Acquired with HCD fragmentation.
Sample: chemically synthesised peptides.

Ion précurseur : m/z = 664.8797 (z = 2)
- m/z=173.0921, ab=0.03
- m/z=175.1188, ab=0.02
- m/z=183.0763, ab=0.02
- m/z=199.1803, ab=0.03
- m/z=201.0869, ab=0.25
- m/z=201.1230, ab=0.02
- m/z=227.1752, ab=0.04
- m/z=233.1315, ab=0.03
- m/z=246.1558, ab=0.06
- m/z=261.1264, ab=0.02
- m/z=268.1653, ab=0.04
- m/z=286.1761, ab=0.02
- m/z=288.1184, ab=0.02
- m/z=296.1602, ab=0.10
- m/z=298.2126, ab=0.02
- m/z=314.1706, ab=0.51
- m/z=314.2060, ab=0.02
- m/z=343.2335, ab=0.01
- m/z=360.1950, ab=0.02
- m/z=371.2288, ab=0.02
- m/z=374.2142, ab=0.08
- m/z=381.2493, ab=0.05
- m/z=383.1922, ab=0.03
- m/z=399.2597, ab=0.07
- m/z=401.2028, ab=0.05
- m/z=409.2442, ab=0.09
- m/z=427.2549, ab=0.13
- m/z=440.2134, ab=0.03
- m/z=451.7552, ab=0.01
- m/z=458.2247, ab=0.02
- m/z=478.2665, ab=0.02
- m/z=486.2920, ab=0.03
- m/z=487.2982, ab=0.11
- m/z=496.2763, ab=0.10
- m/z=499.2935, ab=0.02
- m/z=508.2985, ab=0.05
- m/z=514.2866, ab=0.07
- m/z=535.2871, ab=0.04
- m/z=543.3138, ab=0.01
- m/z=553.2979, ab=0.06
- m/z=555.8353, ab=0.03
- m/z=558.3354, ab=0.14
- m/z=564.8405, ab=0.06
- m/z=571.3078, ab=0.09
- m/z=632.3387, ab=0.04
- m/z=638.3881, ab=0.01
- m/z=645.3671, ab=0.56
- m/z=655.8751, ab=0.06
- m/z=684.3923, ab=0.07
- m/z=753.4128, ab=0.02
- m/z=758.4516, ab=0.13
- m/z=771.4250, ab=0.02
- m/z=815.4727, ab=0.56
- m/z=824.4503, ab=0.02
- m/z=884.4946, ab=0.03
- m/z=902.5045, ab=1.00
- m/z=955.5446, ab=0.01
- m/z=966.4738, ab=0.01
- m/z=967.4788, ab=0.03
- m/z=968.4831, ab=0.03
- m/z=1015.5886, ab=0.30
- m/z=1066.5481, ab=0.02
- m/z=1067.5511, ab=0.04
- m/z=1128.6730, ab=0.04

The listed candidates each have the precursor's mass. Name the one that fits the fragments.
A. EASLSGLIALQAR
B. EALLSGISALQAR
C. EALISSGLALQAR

B
b and y ions matched: 12 for A, 22 for B and 18 for C.

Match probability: 99%
What each peak is: {"175.1188": "y1 +R", "246.1558": "y2 +A", "374.2142": "y3 +Q", "487.2982": "y4 +L", "558.3354": "y5 +A", "645.3671": "y6 +S", "758.4516": "y7 +I", "815.4727": "y8 +G", "902.5045": "y9 +S", "451.7552": "y9²⁺", "1015.5886": "y10 +L", "508.2985": "y10²⁺", "1128.6730": "y11 +L", "564.8405": "y11²⁺", "201.0869": "b2 +EA", "314.1706": "b3 +L", "427.2549": "b4 +L", "514.2866": "b5 +S", "571.3078": "b6 +G", "684.3923": "b7 +I", "771.4250": "b8 +S", "955.5446": "b10 +AL", "884.4946": "y9-H2O", "499.2935": "y10-H2O²⁺", "555.8353": "y11-H2O²⁺", "183.0763": "b2-H2O", "296.1602": "b3-H2O", "409.2442": "b4-H2O", "496.2763": "b5-H2O", "553.2979": "b6-H2O", "753.4128": "b8-H2O", "824.4503": "b9-H2O", "173.0921": "a2", "286.1761": "a3", "399.2597": "a4", "486.2920": "a5", "543.3138": "a6", "655.8751": "precursor-H2O²⁺", "199.1803": "internal LL-CO", "201.1230": "internal LS", "227.1752": "internal LL", "298.2126": "internal ALL", "314.2060": "internal LLS", "371.2288": "internal LLSG"}